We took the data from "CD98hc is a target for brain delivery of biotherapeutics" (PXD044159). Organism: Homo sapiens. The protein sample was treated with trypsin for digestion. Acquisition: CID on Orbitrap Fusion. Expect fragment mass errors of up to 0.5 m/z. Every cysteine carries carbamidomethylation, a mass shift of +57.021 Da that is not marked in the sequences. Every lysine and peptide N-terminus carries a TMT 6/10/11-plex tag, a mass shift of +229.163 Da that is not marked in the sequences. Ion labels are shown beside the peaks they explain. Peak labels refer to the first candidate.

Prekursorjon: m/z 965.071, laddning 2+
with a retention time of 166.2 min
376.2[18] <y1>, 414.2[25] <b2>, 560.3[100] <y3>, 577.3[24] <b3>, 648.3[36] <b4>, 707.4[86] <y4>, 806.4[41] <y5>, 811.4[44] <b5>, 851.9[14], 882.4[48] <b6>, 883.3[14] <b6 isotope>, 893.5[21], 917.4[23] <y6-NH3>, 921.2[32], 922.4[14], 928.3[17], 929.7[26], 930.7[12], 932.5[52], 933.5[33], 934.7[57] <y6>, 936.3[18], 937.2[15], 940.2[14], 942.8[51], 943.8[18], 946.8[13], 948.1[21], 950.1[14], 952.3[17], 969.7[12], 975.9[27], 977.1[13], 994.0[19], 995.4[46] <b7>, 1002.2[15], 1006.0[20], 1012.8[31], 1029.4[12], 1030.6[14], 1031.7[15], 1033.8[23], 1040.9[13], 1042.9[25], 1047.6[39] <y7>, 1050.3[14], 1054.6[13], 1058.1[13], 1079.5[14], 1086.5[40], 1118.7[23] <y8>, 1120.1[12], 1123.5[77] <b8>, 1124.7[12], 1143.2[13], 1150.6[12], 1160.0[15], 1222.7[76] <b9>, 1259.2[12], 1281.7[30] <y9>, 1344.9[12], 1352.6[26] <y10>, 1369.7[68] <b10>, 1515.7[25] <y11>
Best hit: AIYAYALQVFPSK (99%)
Formula: C88[13C]8H147N17[15N]2O22; Theoretical neutral mass: 1928.1177 Da; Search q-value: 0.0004; From protein: Pre-mRNA-processing factor 6 (PRPF6, O94906); Protein positions: 561-573; Protein's organism: Homo sapiens; Neutral mass: 1928.127 Da; Order not fixed by the main ion series: A1-I2, P11-S12